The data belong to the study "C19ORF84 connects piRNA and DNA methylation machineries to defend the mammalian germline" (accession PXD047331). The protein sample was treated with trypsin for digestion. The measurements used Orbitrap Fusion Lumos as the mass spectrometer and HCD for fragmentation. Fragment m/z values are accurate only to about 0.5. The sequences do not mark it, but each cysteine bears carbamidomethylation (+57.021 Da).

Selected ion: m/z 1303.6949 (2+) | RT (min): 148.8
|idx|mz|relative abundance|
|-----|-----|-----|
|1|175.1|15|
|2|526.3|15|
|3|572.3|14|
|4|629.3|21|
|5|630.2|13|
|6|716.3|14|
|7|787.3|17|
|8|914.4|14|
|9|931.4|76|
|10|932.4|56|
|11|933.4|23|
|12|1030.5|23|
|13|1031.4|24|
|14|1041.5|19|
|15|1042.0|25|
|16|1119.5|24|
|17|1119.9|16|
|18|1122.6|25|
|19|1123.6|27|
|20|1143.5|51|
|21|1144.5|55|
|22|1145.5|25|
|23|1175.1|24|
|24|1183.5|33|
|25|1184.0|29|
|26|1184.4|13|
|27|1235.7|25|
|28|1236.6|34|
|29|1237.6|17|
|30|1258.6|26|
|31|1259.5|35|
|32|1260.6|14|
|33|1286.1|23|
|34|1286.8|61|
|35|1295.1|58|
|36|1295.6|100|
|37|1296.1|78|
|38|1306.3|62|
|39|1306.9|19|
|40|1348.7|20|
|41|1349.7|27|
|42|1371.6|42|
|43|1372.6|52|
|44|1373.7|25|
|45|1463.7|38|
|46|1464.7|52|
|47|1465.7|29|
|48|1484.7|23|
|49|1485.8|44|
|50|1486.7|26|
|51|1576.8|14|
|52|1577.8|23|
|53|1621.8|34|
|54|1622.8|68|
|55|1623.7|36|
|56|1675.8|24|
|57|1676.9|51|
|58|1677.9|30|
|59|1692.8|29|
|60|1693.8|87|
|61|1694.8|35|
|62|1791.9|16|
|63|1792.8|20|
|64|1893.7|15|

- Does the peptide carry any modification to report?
  None.

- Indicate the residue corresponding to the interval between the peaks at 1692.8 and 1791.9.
  The spacing comes out at 99.1. That corresponds to valine (V), residue mass 99.1.

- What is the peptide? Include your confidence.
  LQQGVSTTVAHLLDLVGSASGPGGWR 99%

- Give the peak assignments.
  175.1 = y1; 572.3 = y5; 629.3 = y6; 716.3 = y7; 787.3 = y8; 931.4 = y10; 1030.5 = y11; 1143.5 = y12; 1258.6 = y13; 1371.6 = y14; 1484.7 = y15; 1621.8 = y16; 1692.8 = y17; 1791.9 = y18; 1041.5 = y21++; 1183.5 = y24++; 526.3 = b5; 914.4 = b9; 1122.6 = b11; 1235.7 = b12; 1348.7 = b13; 1463.7 = b14; 1576.8 = b15; 1123.6 = b24++; 1675.8 = b16 or y17-NH3; 1295.6 = prec-NH3++; 932.4 = y10 isotope; 1792.8 = y18 isotope